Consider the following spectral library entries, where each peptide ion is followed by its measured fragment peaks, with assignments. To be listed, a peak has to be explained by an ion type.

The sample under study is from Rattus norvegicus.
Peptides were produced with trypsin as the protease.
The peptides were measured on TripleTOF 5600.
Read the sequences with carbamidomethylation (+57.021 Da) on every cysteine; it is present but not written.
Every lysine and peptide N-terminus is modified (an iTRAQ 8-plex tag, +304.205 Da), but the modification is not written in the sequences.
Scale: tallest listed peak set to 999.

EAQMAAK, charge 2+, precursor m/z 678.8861
434.256[999] "b1";
633.348[587] "b3";
451.324[397] "y1";
505.286[378] "b2";
522.347[275] "y2";
593.388[252] "y3";
406.257[224] "a1";
835.414[190] "b5";
906.466[190] "b6";
724.431[162] "y4";
305.211[156] "tag ion";
852.487[139] "y5";
477.293[138] "a2";
605.360[104] "a3";
615.339[98] "b3-H2O"
Posterior probability: 99%

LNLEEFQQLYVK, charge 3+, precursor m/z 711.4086
532.334[999] "b2";
774.449[740] "b4";
550.372[690] "y2";
903.513[673] "b5";
418.293[639] "b1";
713.442[592] "y3";
645.410[488] "b3";
451.326[415] "y1";
136.074[300] "immonium Y";
826.518[154] "y4";
1178.648[145] "b7";
390.295[130] "a1";
1050.556[127] "b6";
617.420[112] "a3";
102.055[111] "immonium E";
886.471[103] "b5-NH3"
Posterior probability: 99%

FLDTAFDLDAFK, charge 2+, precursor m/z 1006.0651
452.277[999] "b1";
451.312[924] "y1";
598.375[345] "y2";
834.451[342] "b5-H2O";
669.415[339] "y3";
680.383[339] "b3";
784.444[339] "y4"
Posterior probability: 99%